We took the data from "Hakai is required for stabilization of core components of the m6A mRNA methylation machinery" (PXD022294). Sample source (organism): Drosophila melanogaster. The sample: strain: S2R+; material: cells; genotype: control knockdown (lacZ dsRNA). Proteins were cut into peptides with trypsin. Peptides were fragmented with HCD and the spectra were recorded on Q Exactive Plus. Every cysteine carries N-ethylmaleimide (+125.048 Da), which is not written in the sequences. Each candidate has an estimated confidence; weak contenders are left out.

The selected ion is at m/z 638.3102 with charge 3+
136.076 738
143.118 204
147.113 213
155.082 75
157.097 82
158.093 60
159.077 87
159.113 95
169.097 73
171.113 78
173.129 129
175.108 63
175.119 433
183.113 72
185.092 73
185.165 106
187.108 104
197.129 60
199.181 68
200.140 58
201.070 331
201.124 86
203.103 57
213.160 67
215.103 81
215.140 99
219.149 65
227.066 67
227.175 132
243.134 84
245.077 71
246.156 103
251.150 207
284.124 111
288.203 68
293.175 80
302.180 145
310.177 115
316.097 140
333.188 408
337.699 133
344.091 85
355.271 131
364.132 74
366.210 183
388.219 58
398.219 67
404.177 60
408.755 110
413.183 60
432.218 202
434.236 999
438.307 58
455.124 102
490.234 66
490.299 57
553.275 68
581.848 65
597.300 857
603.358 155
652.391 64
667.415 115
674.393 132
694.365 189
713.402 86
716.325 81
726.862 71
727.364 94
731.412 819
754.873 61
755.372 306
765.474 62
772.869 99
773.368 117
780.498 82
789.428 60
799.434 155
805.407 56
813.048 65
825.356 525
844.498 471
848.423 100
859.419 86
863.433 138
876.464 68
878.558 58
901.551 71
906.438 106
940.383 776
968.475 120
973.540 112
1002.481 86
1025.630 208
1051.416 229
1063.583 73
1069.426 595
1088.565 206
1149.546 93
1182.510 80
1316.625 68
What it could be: {"KLLTM[+15.9949]AGIEDCYTSAR": 0.99}
Molecular formula: C81H133N21O28S2 | Calculated monoisotopic mass: 1911.9070 Da | Mass error: +0.9 ppm | Share of listed intensity explained: 63% | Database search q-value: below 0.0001 | Source protein: Small ribosomal subunit protein uS5 (RpS2, P31009) | Position in protein: 195-210 | Organism: Drosophila melanogaster | Residues the ladder does not order: K1-L3, T4-M5
Fragment assignments: 136.076 -> Imm-Y; 143.118 -> internal GI-CO; 158.093 -> y1-NH3; 159.077 -> internal SA; 171.113 -> internal GI; 175.119 -> y1; 197.129 -> internal LT-H2O; 199.181 -> internal LL-CO; 215.140 -> internal LT; 227.066 -> internal ED-H2O; 227.175 -> internal LL; 243.134 -> internal IE; 245.077 -> internal ED; 246.156 -> y2; 293.175 -> b5-H2O 2+; 302.180 -> b5 2+; 316.097 -> internal DC-CO; 333.188 -> y3; 337.699 -> b6 2+; 344.091 -> internal DC; 355.271 -> b3; 366.210 -> b7 2+; 404.177 -> y6-H2O 2+; 413.183 -> y6 2+; 434.236 -> y4; 438.307 -> b4-H2O; 597.300 -> y5; 603.358 -> b5; 667.415 -> b7-CH4SO; 674.393 -> b6; 713.402 -> b7-H2O; 731.412 -> b7; 780.498 -> b8-CH4SO; 825.356 -> y6; 844.498 -> b8; 940.383 -> y7; 973.540 -> b9; 1051.416 -> y8-H2O; 1069.426 -> y8; 1088.565 -> b10; 1182.510 -> y9; 1316.625 -> b11